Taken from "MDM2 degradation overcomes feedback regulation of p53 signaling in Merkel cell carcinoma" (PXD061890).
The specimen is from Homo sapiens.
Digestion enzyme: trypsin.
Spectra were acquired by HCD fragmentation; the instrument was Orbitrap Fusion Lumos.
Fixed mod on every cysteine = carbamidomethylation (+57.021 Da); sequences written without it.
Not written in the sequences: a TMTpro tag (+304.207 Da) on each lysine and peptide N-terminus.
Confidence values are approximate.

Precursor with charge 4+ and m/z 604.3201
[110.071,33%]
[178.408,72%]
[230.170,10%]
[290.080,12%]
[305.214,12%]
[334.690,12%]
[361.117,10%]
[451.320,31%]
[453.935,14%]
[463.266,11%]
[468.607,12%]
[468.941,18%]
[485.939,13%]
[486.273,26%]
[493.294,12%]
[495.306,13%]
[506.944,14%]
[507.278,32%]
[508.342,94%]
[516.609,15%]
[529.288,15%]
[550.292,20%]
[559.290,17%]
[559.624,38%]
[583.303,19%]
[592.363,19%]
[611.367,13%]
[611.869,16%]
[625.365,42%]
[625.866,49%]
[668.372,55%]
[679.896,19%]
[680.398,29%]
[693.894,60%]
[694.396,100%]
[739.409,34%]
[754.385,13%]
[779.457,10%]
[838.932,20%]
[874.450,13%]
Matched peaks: 451.320 -> y1+ +K, 508.342 -> y2+ +G, 668.372 -> y3+ +C, 334.690 -> y3++, 739.409 -> y4+ +A, 493.294 -> b2+ +TS, 592.363 -> b3+ +V, 495.306 -> b6++ +LQR, 625.365 -> b8++ +PY, 693.894 -> b9++ +H, 559.290 -> b11+++ +CE, 361.117 -> internal CEA, 110.071 -> H immonium, 305.214 -> intact tag, 625.866 -> b8++ M+1, 694.396 -> b9++ M+1
Matches:
1) TSVLQRPYHCEACGK [almost certain, 99%]
Chemical formula: C91[13C]14H170N26[15N]4O30S2
Theoretical neutral mass: 2413.2492 Da
Intensity explained: 56%
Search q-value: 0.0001
From protein: Probable ATP-dependent RNA helicase DHX34 (DHX34, Q14147)
Organism: Homo sapiens
Residues whose order the peaks leave open: T1-S2, L4-R6, P7-Y8, C10-E11